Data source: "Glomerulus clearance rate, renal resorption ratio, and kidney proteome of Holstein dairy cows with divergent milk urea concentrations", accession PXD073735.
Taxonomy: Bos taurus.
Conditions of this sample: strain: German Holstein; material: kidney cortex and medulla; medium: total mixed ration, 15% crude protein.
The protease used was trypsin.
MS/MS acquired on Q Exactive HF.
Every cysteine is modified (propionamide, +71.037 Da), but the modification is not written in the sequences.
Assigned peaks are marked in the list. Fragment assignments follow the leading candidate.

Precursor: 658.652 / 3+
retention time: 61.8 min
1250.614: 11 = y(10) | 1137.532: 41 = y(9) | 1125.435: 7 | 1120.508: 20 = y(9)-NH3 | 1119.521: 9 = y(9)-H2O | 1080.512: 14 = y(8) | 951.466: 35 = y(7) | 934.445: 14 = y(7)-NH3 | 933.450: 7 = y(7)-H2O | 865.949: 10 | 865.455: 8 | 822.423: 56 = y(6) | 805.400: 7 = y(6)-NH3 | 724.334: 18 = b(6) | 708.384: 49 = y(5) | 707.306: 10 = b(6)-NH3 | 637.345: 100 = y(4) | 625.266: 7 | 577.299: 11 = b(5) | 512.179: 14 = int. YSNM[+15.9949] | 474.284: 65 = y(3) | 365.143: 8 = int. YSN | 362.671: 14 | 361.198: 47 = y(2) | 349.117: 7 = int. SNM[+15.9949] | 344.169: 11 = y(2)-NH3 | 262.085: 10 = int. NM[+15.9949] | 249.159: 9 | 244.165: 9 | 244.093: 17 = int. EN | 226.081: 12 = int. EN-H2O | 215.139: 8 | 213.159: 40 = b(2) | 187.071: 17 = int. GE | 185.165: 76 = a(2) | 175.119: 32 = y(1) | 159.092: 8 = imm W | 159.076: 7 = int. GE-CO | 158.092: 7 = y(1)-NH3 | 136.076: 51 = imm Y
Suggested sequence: VLYSNM[+15.9949]LGEENAYLWR - confident
PTMs: oxidation on M6; Chemical formula: C89H132N22O27S; Theoretical neutral mass: 1972.9353 Da; Protein: Solute carrier family 25 member 3 (SLC25A3, P12234); Position in protein: 146-161; Organism: Bos taurus